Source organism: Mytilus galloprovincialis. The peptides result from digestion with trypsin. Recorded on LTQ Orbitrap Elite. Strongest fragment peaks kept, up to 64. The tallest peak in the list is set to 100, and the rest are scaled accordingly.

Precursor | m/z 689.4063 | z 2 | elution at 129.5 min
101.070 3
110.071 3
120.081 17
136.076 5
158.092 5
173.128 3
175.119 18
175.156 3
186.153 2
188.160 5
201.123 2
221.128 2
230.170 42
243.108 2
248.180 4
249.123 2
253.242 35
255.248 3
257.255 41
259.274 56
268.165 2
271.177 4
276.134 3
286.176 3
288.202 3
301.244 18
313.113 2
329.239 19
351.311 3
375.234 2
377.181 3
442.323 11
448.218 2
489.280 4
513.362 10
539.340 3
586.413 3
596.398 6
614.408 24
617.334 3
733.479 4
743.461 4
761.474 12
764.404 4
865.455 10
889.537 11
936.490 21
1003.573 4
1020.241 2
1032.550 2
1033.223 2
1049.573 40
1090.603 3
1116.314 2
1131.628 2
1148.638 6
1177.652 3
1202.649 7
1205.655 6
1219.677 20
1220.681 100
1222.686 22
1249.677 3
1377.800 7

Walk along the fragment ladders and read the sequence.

The precursor at m/z 689.4063 with charge 2+ has a neutral mass of 1376.798 Da.

y ladder, starting at 19.018 for water plus a proton, read from the C-terminus:
y1 175.119: +156.101 = R
y2 288.202: +113.083 = L/I
y3 375.234: +87.032 = S
y4 489.280: +114.046 = N
y5 617.334: +128.054 = Q
y6 764.404: +147.070 = F
y7 865.455: +101.051 = T
y8 936.490: +71.035 = A
y9 1049.573: +113.083 = L/I
End of the y ladder to MH+: 328.23 = V with the terminal +229.16

b series (read from the N-terminus; start 1.007, a proton):
b1 329.239: +328.232 = V with the terminal +229.16
b2 442.323: +113.084 = L/I
b3 513.362: +71.039 = A
b4 614.408: +101.046 = T
b5 761.474: +147.066 = F
b6 889.537: +128.063 = Q
b7 1003.573: +114.036 = N
b8 1090.603: +87.030 = S
Spacing between the final b ion and MH+ minus water: 269.19 = possibly L/I + R (order not shown)

The matching sequence is [TMT6plex]-VIATFQNSLR, which has a calculated mass of 1376.798 Da. The steps do not tell L from I, so the letters chosen there are not shown by the ladders.

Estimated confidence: confident
Annotation: Q immonium 101.07, F immonium 120.08, y1-NH3 158.09, y1 175.12, intact tag 230.17, int(IAT-H2O) 268.17, y2-NH3 271.18, int(IAT) 286.18, y2 288.20, a1 301.24, b1 329.24, y3 375.23, int(TFQ) 377.18, b2 442.32, int(ATFQ) 448.22, y4 489.28, b3 513.36, a4 586.41, b4-H2O 596.40, b4 614.41, y5 617.33, a5 733.48, b5-H2O 743.46, b5 761.47, y6 764.40, y7 865.46, b6 889.54, y8 936.49, b7 1003.57, y9-NH3 1032.55, y9 1049.57, b8 1090.60, parent 1377.80